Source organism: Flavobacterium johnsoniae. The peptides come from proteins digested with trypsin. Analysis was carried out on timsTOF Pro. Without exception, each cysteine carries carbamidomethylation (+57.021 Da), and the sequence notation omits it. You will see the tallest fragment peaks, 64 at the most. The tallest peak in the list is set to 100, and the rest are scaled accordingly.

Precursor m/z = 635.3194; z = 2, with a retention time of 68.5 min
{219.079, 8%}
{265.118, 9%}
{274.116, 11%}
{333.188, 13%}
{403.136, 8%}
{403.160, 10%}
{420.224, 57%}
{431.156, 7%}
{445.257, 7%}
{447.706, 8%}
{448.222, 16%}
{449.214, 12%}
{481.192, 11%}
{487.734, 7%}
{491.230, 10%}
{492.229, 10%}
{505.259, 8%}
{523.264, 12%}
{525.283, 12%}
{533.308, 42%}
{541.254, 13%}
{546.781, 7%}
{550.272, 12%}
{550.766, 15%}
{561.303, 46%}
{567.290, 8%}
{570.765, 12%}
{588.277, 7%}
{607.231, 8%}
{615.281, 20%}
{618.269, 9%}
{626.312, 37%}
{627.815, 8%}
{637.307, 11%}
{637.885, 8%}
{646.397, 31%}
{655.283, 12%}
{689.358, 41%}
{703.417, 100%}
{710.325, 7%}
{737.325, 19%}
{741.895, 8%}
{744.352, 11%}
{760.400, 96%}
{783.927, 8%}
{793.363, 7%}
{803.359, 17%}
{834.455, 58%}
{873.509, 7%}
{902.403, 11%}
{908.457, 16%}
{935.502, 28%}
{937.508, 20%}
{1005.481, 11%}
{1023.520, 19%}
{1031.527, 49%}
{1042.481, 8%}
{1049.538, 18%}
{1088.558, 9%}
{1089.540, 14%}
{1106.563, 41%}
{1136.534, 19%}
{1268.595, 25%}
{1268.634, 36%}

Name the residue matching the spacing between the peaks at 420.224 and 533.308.
The gap equals 113.084 and corresponds to leucine or isoleucine (L/I), which has a residue mass of 113.084.

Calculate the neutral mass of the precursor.
Mass (neutral) 1268.624 Da, computed as (m/z − 1.00728) × 2.

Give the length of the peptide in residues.
Number of residues: 11.

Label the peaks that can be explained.
y6 = 703.417 | y7 = 834.455 | y3 = 420.224 | y9-H2O = 1031.527 | y4 = 533.308 | y10 = 1106.563 | precursor-H2O²⁺ = 626.312 | y5 = 646.397 | y8 = 935.502 | b7 = 737.325 | y9 = 1049.538 | y10-NH3 = 1089.540 | y2 = 333.188 | y9²⁺ = 525.283 | internal SW = 274.116 | y10-H2O = 1088.558

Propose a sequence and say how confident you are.
YGNTMGILSWK
Match confidence: 0.99